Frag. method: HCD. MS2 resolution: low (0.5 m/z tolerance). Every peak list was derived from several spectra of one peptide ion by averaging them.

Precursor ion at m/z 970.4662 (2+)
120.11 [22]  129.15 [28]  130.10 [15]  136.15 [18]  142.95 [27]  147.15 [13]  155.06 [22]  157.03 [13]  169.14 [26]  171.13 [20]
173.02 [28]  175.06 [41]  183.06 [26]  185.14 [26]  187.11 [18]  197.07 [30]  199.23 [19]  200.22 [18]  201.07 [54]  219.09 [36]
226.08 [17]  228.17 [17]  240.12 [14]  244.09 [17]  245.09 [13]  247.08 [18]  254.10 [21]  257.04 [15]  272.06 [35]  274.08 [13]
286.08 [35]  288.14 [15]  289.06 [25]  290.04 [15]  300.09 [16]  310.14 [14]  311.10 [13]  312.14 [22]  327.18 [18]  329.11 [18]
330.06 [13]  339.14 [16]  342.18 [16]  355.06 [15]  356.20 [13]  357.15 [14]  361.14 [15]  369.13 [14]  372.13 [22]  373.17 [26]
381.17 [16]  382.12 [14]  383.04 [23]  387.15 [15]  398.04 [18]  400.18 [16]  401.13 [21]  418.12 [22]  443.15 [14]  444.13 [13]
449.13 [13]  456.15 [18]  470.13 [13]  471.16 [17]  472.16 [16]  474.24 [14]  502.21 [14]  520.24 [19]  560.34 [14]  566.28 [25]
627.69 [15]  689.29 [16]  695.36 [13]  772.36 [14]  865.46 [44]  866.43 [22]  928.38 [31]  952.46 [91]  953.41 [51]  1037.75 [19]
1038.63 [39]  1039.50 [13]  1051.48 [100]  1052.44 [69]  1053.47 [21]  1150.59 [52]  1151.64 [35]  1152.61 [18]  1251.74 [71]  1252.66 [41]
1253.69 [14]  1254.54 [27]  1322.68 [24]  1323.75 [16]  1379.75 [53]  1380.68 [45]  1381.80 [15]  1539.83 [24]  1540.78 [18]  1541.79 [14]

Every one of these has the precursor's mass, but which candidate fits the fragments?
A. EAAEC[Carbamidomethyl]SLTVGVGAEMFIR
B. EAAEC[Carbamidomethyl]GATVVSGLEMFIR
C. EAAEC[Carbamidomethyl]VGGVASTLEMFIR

The answer is EAAEC[Carbamidomethyl]GATVVSGLEMFIR, option B.

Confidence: 0.99
Fragment ions: 120.11 -> imm F; 157.03 -> y(1)-H2O; 173.02 -> a(2); 175.06 -> y(1); 183.06 -> b(2)-H2O; 201.07 -> b(2); 244.09 -> a(3); 254.10 -> b(3)-H2O; 272.06 -> b(3); 288.14 -> y(2); 373.17 -> a(4); 383.04 -> b(4)-H2O; 401.13 -> b(4); 566.28 -> y(4); 689.29 -> b(7); 695.36 -> y(5); 772.36 -> b(8)-H2O; 865.46 -> y(7); 866.43 -> y(7) isotope; 952.46 -> y(8); 953.41 -> y(8) isotope; 1051.48 -> y(9); 1052.44 -> y(9) isotope; 1150.59 -> y(10); 1151.64 -> y(10) isotope; 1251.74 -> y(11); 1252.66 -> y(11) isotope; 1322.68 -> y(12); 1323.75 -> y(12) isotope; 1379.75 -> y(13); 1380.68 -> y(13) isotope; 1539.83 -> y(14); 1540.78 -> y(14) isotope